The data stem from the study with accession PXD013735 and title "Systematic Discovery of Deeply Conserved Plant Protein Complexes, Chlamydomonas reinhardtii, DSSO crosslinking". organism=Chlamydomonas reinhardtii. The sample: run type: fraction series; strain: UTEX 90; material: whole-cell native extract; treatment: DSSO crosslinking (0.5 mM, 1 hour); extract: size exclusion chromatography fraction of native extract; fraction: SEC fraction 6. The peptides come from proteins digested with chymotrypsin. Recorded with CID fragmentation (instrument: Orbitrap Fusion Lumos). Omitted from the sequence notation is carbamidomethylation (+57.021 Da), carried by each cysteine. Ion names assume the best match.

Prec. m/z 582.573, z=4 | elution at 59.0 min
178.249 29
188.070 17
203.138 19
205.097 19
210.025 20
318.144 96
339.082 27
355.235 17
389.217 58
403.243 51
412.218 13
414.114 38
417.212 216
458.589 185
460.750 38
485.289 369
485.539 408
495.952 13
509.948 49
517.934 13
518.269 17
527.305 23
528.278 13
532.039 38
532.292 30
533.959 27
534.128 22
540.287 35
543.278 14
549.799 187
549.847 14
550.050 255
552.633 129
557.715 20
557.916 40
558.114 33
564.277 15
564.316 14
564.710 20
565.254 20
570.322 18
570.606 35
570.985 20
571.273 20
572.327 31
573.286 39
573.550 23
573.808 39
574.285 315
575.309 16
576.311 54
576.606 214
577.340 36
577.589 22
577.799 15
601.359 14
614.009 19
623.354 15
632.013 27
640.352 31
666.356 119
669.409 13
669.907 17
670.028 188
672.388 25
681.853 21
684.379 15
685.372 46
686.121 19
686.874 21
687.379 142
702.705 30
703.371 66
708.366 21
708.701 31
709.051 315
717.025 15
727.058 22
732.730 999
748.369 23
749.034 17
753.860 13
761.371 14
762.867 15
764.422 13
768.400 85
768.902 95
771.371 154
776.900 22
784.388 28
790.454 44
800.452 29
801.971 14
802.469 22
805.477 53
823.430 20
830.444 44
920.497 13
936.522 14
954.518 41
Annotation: y2 +AL (203.138), y6 (601.359), y7 +A (672.388), y8 +Q (800.452), y10 +PG (954.518), b11^2 (623.354), b12^2 +Q (687.379), b12^3 (458.589), b14^2 +PG (764.422), b14^3 (509.948), b15^3 +Q (552.633), b16^3 +A (576.311), b17^2 +L (920.497), b17^3 (614.009), b19^3 +DV (685.372), b20^3 +A (709.051), b21^3 +A (732.730), y4-18 (355.235), y10-18 (936.522)
Top hit: KLKDRAAVEAYQPGQALDVAAL
Match confidence: 90%
Alternatives: -
Modified residues: none; Calculated monoisotopic mass: 2326.2645 Da; Matched intensity: 33%; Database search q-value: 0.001; From protein: Large ribosomal subunit protein uL3c (CHLRE_48g761197v5, A8JE35); Organism: Chlamydomonas reinhardtii; Measured neutral mass: 2326.263 Da